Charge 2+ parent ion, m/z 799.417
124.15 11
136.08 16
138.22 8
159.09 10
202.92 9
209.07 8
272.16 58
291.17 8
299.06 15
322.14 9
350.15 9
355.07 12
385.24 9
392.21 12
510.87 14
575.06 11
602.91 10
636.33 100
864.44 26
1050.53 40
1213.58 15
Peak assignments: 136.08 Imm-Y, 159.09 Imm-W, 272.16 b3, 291.17 y3, 350.15 internal YW, 385.24 b4, 392.21 y4, 636.33 y6, 864.44 y8, 1050.53 y9, 1213.58 y10
Assignment: TGILYWDIPFTSGK
Probability: 99%
Mods: none | Calculated monoisotopic mass: 1596.8188 Da | Matched intensity: 74% | Bond coverage: 7 of 13 | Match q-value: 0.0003 | Organism: Flavobacterium johnsoniae

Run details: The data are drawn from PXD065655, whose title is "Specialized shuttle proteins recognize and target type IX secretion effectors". The specimen is from Flavobacterium johnsoniae. Sample details: strain: CJ1827 (streptomycin-resistant derivative of ATCC 17061); material: cell lysate; medium: Casitone Yeast Extract (CYE); extract: anti-GFP co-immunoprecipitation after DSSO cross-linking. Cleaved with trypsin. Instrument = Q Exactive Plus. Where isotope peaks gave a fragment's charge, it was converted to its singly charged m/z.